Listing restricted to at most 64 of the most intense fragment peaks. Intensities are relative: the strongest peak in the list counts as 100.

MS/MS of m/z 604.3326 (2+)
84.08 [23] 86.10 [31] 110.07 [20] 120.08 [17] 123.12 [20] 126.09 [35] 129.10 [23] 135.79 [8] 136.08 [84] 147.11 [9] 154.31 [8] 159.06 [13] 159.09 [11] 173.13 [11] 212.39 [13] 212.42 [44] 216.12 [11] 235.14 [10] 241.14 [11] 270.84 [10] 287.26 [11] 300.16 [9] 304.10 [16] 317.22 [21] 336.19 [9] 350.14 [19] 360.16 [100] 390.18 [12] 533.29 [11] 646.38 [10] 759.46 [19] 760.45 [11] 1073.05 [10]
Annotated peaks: 147.11 -> y1 | 317.22 -> y2 | 533.29 -> y4 | 646.38 -> y5 | 759.46 -> y6 | 350.14 -> b3 | 129.10 -> y1-H2O | 84.08 -> K-NH3 immonium | 86.10 -> L/I immonium | 126.09 -> K(ac)-NH3 immonium | 136.08 -> Y immonium
Top candidate: DAYVLLSEK[Acetyl]K
Probability: 0.99
Modifications: acetylation on K9
Calculated mass: 1206.6496 Da
Error: +0.9 ppm
Cleavages seen: 6 of 9
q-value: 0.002
Species: Homo sapiens
Neutral mass: 1206.651 Da
Specificity: one end was not made by the enzyme
Residues whose order the peaks leave open: D1-Y3, S7-E8

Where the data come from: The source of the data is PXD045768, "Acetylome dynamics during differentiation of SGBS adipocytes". Sample from Homo sapiens. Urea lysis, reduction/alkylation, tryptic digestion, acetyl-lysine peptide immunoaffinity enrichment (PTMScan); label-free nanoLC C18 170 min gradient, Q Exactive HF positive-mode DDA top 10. Conditions of this sample: strain: SGBS; material: differentiating adipocytes (cells); treatment: adipogenic differentiation; extract: acetyl-lysine immunoaffinity enriched peptides. Digestion enzyme: trypsin. The spectra were recorded on Q Exactive HF.